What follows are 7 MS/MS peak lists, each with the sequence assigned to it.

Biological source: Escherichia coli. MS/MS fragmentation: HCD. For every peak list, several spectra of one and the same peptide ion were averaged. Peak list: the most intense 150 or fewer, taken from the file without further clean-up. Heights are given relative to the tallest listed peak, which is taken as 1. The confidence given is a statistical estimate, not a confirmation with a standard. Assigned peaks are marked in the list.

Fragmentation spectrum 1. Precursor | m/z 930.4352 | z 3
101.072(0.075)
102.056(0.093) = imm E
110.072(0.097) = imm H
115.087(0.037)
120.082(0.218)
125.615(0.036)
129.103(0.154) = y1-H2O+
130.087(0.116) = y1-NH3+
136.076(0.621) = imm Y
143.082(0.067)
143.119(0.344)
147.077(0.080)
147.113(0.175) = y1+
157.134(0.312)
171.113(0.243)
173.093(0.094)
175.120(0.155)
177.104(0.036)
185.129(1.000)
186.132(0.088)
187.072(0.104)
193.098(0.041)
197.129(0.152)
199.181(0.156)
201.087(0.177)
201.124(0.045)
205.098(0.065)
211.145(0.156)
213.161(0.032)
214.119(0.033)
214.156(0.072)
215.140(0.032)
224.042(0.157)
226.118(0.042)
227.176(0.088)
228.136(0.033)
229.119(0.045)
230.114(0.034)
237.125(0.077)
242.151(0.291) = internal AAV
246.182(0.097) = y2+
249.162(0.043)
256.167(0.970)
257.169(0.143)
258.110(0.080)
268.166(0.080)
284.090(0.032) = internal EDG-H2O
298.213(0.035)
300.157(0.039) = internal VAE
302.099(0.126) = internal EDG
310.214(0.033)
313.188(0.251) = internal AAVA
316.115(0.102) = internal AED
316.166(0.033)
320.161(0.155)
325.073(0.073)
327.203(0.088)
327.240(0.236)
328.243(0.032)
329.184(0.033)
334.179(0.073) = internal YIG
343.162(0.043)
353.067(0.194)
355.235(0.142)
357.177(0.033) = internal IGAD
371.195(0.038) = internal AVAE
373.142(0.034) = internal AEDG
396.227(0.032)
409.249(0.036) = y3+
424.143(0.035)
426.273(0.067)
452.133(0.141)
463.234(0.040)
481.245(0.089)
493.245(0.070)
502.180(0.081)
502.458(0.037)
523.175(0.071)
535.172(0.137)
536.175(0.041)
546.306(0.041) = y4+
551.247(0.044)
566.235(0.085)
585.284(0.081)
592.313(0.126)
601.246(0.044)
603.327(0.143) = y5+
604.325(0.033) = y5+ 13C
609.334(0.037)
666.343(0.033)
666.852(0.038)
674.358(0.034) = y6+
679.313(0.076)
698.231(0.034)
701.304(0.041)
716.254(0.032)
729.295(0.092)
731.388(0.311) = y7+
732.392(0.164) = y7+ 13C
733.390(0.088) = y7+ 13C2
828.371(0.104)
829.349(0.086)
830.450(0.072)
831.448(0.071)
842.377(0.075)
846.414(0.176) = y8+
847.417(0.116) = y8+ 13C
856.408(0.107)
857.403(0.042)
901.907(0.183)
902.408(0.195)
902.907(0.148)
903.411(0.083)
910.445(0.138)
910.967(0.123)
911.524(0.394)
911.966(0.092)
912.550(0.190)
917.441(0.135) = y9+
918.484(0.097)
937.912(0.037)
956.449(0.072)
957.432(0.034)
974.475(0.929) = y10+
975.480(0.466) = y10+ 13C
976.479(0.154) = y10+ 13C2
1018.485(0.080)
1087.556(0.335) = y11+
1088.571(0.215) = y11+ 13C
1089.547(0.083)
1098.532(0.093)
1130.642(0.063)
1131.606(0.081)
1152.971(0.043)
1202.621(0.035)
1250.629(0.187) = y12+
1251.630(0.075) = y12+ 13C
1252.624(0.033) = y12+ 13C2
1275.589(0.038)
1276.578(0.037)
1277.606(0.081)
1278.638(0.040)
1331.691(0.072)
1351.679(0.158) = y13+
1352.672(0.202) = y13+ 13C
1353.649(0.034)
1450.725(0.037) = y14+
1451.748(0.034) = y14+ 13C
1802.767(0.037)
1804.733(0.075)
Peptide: [Biotin]-IAAVAEDGEPC[Carbamidomethyl]VTYIGADGAGHYVK
Confidence: 90%
Calculated monoisotopic mass: 2788.2837 Da

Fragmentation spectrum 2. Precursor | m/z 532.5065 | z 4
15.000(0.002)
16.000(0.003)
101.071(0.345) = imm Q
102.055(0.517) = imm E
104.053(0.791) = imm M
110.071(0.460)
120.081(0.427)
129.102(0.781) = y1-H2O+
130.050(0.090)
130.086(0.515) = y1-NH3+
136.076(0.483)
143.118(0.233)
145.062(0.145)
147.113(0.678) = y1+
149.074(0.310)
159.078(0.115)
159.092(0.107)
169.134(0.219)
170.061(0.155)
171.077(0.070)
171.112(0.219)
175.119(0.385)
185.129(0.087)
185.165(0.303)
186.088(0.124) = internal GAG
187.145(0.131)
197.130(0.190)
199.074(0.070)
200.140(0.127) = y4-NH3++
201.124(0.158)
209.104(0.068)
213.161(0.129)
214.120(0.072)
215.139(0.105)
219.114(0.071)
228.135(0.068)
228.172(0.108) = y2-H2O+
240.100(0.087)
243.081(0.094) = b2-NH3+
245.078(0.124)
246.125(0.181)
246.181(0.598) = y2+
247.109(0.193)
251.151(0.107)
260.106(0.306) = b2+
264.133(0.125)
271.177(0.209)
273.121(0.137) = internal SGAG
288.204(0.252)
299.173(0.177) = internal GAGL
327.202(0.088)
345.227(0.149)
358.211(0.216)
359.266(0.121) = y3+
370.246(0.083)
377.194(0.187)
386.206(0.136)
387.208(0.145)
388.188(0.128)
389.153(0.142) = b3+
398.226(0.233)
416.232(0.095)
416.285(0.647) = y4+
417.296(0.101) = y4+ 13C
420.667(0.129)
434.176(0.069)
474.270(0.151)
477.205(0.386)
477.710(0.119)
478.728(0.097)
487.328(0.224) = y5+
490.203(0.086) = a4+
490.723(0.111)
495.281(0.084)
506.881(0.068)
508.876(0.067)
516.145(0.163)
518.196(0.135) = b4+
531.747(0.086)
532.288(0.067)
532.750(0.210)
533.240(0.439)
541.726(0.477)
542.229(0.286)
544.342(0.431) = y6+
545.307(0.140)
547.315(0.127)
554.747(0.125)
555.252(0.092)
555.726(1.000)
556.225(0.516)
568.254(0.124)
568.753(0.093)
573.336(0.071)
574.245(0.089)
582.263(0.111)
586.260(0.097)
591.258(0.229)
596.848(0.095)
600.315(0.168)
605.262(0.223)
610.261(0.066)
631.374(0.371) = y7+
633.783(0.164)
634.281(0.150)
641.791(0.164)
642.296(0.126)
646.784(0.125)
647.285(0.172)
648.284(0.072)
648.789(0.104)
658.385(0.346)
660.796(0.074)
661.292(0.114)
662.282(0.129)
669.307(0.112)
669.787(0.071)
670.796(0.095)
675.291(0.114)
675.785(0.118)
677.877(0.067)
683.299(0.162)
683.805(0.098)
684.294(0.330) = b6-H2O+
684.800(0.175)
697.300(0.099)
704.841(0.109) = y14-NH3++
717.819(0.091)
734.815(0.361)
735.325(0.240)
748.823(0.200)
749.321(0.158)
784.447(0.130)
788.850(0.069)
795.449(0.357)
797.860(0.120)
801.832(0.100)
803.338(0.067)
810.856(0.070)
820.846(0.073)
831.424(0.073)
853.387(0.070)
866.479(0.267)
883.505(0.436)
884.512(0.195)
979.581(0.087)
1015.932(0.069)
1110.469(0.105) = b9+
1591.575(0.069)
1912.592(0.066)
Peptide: MQEEIAQLEVTGESGAGLVK + a potassium ion in place of a proton (+37.956 Da) (site open)
Confidence: 99%

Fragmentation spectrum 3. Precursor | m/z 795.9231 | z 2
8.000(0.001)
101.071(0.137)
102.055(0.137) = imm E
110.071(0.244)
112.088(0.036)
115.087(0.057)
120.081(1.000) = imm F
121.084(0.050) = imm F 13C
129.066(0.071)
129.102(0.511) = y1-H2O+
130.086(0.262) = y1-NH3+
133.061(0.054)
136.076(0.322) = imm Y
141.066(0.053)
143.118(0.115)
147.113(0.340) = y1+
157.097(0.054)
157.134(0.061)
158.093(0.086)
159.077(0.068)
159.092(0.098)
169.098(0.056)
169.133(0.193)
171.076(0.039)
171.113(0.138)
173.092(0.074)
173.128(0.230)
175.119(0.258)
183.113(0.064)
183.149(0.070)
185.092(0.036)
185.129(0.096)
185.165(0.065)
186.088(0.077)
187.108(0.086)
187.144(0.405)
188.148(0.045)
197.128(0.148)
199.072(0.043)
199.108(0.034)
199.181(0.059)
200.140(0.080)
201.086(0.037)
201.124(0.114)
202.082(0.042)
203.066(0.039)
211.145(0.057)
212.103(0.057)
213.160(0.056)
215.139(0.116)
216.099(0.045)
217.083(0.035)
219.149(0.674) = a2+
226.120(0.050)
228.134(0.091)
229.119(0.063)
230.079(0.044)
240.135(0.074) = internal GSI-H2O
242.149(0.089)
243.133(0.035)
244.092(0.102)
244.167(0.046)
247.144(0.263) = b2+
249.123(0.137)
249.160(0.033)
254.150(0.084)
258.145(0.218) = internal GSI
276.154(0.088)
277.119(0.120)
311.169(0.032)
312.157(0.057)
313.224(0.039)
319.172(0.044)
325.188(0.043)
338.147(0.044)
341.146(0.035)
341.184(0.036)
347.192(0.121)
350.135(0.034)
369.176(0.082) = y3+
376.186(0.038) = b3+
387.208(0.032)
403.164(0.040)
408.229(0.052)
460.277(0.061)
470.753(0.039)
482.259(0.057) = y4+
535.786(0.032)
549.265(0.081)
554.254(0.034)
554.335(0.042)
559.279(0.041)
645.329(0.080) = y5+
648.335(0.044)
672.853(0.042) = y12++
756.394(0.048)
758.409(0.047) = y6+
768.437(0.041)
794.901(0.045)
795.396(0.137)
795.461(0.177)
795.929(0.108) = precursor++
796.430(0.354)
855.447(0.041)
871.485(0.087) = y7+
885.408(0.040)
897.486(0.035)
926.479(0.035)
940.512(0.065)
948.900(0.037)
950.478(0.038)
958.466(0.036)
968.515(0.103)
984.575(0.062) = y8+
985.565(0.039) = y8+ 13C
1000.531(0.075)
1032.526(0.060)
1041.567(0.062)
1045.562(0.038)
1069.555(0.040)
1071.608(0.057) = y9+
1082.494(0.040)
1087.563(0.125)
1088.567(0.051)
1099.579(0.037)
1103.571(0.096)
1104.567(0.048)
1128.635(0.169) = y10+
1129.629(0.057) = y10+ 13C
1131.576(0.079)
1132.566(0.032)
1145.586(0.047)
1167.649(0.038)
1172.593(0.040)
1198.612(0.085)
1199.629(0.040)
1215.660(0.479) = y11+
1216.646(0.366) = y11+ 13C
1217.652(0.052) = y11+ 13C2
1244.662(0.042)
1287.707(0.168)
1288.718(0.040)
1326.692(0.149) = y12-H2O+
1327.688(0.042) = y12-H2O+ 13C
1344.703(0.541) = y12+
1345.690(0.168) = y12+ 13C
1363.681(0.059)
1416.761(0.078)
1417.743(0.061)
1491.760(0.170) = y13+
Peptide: VFESGSILLYLAEK with a sodium ion in place of a proton (+21.982 Da) (unlocalised)
Confidence: 99%

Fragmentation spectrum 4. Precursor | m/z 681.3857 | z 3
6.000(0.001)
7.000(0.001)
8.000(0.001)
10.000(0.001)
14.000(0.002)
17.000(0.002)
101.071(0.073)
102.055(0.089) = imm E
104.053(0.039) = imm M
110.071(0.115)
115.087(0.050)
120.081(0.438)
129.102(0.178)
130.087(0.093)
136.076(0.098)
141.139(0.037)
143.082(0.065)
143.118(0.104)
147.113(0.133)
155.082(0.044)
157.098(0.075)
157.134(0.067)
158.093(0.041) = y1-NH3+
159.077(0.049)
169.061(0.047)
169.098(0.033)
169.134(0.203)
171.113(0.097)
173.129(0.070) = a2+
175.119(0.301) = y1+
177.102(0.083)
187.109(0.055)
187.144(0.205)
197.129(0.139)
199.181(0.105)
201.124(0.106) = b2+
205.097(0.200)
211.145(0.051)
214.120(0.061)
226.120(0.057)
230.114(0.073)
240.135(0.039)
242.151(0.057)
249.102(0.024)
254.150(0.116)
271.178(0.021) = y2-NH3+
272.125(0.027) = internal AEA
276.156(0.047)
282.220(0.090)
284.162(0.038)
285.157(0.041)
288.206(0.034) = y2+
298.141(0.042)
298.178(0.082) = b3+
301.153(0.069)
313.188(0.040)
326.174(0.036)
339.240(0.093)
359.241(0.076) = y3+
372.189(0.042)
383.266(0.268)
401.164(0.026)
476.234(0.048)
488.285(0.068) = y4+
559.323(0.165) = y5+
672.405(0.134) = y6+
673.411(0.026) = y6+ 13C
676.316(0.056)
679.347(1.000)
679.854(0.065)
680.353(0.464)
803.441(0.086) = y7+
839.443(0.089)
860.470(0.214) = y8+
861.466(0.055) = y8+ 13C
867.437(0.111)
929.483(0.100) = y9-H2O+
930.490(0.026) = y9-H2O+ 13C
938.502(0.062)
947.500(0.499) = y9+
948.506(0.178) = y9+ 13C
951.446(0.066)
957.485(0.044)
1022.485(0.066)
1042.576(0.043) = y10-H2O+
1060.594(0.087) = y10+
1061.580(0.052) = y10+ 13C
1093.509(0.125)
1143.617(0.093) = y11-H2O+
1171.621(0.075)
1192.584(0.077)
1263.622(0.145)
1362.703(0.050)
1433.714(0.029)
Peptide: SLPNVRTLTLSGMLAEAIR
Confidence: 99%
Calculated monoisotopic mass: 2041.1354 Da

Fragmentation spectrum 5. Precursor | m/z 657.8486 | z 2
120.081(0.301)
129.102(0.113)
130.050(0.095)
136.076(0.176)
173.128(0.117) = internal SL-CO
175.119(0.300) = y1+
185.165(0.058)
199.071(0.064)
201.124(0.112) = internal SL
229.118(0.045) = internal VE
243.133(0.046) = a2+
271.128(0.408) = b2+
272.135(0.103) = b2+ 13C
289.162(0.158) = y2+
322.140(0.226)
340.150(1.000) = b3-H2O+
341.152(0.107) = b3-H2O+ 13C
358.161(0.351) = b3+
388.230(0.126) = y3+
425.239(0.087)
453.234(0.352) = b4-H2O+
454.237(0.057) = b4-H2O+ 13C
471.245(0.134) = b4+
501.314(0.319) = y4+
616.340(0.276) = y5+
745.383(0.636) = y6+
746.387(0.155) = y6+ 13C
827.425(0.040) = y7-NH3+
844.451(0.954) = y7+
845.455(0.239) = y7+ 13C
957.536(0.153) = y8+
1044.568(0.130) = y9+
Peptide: [Formyl]-LESLVEDLVNR
Confidence: 99%
Calculated monoisotopic mass: 1313.6827 Da

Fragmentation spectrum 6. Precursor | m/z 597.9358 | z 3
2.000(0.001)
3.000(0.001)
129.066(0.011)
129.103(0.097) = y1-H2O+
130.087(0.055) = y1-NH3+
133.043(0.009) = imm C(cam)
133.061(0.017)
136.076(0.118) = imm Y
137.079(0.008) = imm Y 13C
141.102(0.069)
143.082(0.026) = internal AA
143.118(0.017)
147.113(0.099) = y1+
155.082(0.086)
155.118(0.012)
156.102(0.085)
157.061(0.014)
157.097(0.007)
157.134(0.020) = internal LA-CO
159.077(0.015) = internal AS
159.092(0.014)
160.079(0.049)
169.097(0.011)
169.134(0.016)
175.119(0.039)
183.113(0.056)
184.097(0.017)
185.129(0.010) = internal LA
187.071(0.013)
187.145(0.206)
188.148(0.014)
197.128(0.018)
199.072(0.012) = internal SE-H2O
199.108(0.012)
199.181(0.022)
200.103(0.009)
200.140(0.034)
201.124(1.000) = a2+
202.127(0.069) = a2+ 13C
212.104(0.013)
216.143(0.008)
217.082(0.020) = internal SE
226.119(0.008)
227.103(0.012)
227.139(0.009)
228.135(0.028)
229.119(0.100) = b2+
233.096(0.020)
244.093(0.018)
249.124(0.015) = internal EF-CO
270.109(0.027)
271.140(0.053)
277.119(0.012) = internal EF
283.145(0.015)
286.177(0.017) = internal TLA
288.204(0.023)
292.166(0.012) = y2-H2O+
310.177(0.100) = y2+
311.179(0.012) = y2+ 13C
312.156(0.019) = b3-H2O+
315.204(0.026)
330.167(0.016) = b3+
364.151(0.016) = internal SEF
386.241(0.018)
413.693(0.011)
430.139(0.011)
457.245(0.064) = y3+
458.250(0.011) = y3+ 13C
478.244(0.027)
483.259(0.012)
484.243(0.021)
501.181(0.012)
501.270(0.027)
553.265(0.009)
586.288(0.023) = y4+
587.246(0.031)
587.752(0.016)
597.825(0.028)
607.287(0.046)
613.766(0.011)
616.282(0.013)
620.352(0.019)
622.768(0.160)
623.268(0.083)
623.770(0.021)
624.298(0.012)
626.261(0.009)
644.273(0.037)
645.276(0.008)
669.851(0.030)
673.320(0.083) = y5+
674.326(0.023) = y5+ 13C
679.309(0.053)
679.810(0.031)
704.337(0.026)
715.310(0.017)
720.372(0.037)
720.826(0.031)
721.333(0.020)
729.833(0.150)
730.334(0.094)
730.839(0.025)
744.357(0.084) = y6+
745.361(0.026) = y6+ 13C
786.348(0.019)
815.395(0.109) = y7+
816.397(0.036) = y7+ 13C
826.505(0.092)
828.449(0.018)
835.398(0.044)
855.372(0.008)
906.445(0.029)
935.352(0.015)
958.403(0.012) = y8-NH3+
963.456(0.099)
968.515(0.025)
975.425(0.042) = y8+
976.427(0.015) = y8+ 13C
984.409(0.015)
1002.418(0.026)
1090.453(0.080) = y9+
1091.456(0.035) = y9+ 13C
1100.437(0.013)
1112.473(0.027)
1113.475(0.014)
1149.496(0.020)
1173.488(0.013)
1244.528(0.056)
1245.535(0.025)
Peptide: DITLAM[Carbamidomethyl]DC[Carbamidomethyl]AASEFYK
Confidence: 98%
Calculated monoisotopic mass: 1790.7855 Da

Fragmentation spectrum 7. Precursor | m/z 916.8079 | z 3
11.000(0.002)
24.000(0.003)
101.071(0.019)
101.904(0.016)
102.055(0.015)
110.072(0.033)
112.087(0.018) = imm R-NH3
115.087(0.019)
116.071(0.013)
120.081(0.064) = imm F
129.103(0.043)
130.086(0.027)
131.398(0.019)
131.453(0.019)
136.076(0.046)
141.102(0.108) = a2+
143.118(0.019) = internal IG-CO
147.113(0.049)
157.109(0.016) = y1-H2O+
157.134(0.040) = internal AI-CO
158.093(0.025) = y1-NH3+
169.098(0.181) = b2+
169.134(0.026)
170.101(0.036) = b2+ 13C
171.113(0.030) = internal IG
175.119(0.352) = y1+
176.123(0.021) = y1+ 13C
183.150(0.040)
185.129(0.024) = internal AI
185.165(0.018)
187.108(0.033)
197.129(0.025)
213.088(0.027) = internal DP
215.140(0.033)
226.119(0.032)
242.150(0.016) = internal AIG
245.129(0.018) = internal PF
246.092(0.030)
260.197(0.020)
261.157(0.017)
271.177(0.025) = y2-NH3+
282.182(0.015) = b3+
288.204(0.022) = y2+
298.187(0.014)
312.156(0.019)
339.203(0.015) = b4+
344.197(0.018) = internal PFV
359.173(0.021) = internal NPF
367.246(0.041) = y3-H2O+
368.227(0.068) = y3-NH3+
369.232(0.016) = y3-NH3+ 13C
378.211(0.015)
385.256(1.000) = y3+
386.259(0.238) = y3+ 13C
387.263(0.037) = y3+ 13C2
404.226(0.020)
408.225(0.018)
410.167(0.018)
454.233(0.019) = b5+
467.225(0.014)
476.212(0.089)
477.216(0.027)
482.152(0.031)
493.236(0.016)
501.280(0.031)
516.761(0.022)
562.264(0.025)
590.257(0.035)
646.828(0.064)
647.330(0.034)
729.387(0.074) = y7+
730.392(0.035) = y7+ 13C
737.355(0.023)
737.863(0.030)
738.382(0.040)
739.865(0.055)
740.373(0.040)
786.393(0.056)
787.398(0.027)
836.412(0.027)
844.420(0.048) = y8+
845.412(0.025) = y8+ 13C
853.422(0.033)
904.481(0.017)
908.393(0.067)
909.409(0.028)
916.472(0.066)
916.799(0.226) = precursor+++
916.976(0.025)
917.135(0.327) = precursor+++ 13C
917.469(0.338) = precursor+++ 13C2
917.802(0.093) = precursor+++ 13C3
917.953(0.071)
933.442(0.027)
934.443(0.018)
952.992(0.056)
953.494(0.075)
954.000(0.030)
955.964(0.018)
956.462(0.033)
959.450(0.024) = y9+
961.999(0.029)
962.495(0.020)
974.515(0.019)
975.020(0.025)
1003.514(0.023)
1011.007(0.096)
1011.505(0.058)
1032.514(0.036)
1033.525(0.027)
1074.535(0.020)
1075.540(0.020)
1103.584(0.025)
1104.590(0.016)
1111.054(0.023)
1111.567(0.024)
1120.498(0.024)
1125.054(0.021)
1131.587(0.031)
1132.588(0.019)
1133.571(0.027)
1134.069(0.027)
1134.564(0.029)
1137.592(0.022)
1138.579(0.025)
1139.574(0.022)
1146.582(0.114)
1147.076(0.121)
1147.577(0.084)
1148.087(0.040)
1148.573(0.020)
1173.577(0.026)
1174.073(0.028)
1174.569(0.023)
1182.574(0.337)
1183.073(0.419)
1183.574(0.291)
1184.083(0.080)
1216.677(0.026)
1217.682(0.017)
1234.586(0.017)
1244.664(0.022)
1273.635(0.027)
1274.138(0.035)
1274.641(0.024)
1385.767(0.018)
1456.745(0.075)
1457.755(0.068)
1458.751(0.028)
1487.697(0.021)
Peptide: PAIGDNPFVVVLPD[Carboxy]VVIDDASADPLR
Confidence: 90%
Calculated monoisotopic mass: 2747.4018 Da